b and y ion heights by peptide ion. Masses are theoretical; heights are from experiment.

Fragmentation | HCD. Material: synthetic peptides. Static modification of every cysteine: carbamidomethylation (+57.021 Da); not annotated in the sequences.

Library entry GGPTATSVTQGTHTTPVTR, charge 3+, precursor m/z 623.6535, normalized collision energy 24
<pre>
212.103: 2% [b3]
276.167: 1% [y2]
313.151: 7% [b4]
384.188: 15% [b5]
472.288: 3% [y4]
485.235: 3% [b6]
549.289: 2% [y10²⁺]
572.267: 1% [b7]
573.336: 2% [y5]
599.812: 13% [y11²⁺]
649.347: 11% [y12²⁺]
674.383: 1% [y6]
692.863: 37% [y13²⁺]
743.386: 100% [y14²⁺]
778.905: 49% [y15²⁺]
811.442: 2% [y7]
829.429: 20% [y16²⁺]
877.955: 1% [y17²⁺]
969.511: 2% [y9]
1097.570: 1% [y10]
</pre>

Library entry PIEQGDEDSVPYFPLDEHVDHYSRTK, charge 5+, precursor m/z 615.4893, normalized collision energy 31
<pre>
147.113: 2% [y1]
211.144: 11% [b2]
248.160: 1% [y2]
327.682: 2% [y5²⁺]
340.187: 12% [b3]
381.528: 3% [y9³⁺]
396.212: 7% [y6²⁺]
404.262: 2% [y3]
424.542: 4% [y10³⁺]
453.725: 3% [y7²⁺]
462.885: 1% [y11³⁺]
468.245: 14% [b4]
491.294: 8% [y4]
503.259: 5% [y8²⁺]
525.267: 3% [b5]
532.930: 34% [y13³⁺]
571.789: 8% [y9²⁺]
581.953: 23% [y14³⁺]
636.308: 16% [y15³⁺]
636.310: 16% [y10²⁺]
640.294: 16% [b6]
654.357: 8% [y5]
668.659: 43% [y16³⁺]
693.823: 13% [y11²⁺]
750.365: 13% [y12²⁺]
769.336: 9% [b7]
791.416: 15% [y6]
798.892: 100% [y13²⁺]
807.361: 2% [b21³⁺]
872.426: 47% [y14²⁺]
884.363: 15% [b8]
906.443: 9% [y7]
953.958: 15% [y15²⁺]
971.395: 18% [b9]
1002.484: 2% [y16²⁺]
1005.511: 4% [y8]
1070.464: 2% [b10]
1142.570: 3% [y9]
1271.613: 1% [y10]
1386.640: 1% [y11]
1596.776: 1% [y13]
</pre>

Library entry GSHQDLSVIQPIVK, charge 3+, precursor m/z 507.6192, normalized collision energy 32
<pre>
147.113: 43% [y1]
246.181: 18% [y2]
282.120: 7% [b3]
456.318: 100% [y4]
525.205: 27% [b5]
584.377: 17% [y5]
638.289: 18% [b6]
697.461: 57% [y6]
725.321: 47% [b7]
796.529: 13% [y7]
824.390: 21% [b8]
</pre>